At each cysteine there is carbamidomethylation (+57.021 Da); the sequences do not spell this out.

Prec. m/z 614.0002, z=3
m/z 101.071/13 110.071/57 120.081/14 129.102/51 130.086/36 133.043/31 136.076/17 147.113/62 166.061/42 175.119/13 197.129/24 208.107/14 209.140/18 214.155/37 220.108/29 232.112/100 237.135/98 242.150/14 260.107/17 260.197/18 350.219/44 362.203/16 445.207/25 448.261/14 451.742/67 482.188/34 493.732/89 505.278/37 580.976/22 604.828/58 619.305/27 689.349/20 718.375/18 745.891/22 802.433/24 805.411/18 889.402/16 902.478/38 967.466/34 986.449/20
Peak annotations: 147.113 [y1+], 362.203 [y4+], 619.305 [y7+], 718.375 [y8+], 689.349 [y15++], 745.891 [y16++], 802.433 [y17++], 580.976 [y18+++], 237.135 [b2+], 350.219 [b3+], 129.102 [y1-H2O+], 130.086 [y1-NH3+], 209.140 [a2+], 242.150 [int. LGA], 110.071 [imm(H)]
Shortlist:
1. VHLIGHSLGAHVAGEAGSK	90%
PTMs: none
Elemental formula: C80H130N26O24
Monoisotopic mass: 1838.9751 Da
Precursor error: +2.0 ppm
Share of listed intensity explained: 39%
Backbone bonds with an ion: 8 of 18
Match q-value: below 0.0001
Protein: Inactive pancreatic lipase-related protein 1 (PNLIPRP1, P54315)
Taxon: Homo sapiens
Neutral mass: 1838.979 Da
Order not shown by the fragments: G5-H11, A13-E15, A16-S18

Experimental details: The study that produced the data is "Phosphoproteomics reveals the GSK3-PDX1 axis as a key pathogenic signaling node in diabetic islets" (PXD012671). Organisms in this study: Homo sapiens and Mus musculus. The sample: material: pancreatic islets. Proteins were digested with trypsin. Instrument: Q Exactive, HCD.